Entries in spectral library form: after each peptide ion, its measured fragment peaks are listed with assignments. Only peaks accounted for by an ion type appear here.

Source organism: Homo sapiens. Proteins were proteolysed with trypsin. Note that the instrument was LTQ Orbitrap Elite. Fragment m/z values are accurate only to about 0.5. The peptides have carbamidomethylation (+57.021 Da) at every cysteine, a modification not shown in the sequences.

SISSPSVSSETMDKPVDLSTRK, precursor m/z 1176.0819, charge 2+
491.37 7 y4
586.50 6 y5-H2O
604.51 31 y5
605.50 8 y5 isotope
719.52 6 y6
915.66 72 y8
916.71 32 y8 isotope
989.31 27 y18++
1043.74 100 y9
1044.74 41 y9 isotope
1062.70 5 b11
1063.72 4 b11 isotope
1067.38 6 y20-H2O++
1076.48 31 y20++
1103.20 13 b21++
1158.83 19 y10
1272.72 5 y11-NH3
1289.94 8 y11
1290.89 8 y11 isotope
1308.72 18 b13
1309.78 7 b13 isotope
1373.79 4 y12-NH3
1390.96 13 y12
1391.88 6 y12 isotope
1436.91 7 b14
1437.85 6 b14 isotope
1519.97 5 y13
1607.04 8 y14
1608.04 6 y14 isotope
1694.03 19 y15
1695.11 12 y15 isotope
1748.06 28 b17
1749.01 23 b17 isotope
1862.14 5 y17-H2O
1977.30 4 y18
1978.26 5 y18 isotope
Conf.: 99%